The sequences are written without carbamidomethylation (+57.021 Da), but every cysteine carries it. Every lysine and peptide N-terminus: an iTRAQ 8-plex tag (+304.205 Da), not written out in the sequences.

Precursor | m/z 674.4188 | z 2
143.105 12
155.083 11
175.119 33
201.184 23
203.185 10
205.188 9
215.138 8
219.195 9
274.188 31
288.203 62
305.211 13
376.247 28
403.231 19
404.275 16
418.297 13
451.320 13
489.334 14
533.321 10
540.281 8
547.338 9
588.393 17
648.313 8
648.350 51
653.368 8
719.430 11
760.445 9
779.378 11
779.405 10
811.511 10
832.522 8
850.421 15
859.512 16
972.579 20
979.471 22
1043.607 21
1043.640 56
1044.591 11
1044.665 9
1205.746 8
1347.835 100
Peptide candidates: {"ALVMLLEVR": 0.99}
Mods: only the fixed ones; Molecular formula: C54[13C]7H110N15[15N]O15S; Precursor error: -2.4 ppm; Explained intensity: 41%; Bonds covered: 8 of 8; Precursor neutral mass: 1346.823 Da
Matched peaks: 175.119 is y1; 274.188 is y2; 403.231 is y3; 760.445 is y6; 859.512 is y7; 972.579 is y8; 376.247 is b1; 489.334 is b2; 588.393 is b3; 719.430 is b4; 832.522 is b5; 1347.835 is precursor; 305.211 is cleaved tag

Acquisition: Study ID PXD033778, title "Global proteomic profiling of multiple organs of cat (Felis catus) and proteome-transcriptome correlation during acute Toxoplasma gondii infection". The sample was prepared from Felis catus. Recorded for this sample: time: 7 days post-infection. The digesting enzyme was trypsin. Data were collected on TripleTOF 5600.